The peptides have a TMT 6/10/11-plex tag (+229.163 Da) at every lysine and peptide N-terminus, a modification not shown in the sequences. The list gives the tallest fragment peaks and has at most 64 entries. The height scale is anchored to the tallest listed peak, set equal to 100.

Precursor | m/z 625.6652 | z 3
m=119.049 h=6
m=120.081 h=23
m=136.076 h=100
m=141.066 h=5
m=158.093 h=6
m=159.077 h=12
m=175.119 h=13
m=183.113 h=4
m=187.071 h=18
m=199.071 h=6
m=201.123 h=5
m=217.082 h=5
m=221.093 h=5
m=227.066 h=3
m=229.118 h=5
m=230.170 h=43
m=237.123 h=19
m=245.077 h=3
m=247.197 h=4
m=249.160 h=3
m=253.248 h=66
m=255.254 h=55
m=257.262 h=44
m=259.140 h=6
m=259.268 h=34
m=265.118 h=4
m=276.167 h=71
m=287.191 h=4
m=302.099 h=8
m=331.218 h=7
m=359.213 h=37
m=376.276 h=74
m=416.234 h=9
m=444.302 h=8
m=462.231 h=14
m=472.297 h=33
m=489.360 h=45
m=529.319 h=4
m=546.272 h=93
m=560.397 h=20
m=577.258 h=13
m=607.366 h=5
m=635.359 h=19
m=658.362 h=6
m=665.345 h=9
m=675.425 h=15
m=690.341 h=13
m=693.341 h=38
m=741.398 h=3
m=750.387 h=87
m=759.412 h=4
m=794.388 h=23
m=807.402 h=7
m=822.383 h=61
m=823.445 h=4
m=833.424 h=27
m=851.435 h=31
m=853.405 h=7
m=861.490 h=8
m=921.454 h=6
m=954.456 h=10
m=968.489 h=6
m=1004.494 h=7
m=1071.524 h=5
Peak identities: 136.076 = Imm-Y, 159.077 = GE-CO internal, 187.071 = GE internal, 199.071 = DT-H2O internal, 217.082 = DT internal, 221.093 = YG internal, 227.066 = ED-H2O internal, 230.170 = whole tag, 237.123 = TY-CO internal, 245.077 = ED internal, 265.118 = TY internal, 302.099 = GED internal, 331.218 = a1, 359.213 = b1, 376.276 = y1, 444.302 = a2, 472.297 = b2, 489.360 = y2, 560.397 = y3, 607.366 = a3, 635.359 = b3, 675.425 = y4, 693.341 = y10-H2O 2+, 750.387 = b4, 823.445 = a5, 833.424 = b5-H2O, 851.435 = b5, 861.490 = y6, 1071.524 = b7
Proposed peptide: EIYDTYGEDALK
Probability: 99%
Monoisotopic mass: 1873.9715 Da | Explained intensity: 52% | Bond coverage: 11 of 11 | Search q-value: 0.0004 | Protein match: Uncharacterized protein (KIW84_075518, A0A9D4VVK0) | Species: Pisum sativum | Observed mass: 1873.974 Da

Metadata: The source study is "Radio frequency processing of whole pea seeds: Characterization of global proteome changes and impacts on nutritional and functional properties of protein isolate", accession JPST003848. The biological material was derived from Lathyrus oleraceus subsp. oleraceus. Sample details: material: seed protein isolate. Protein digestion was performed with trypsin. Instrument for these spectra: Q Exactive.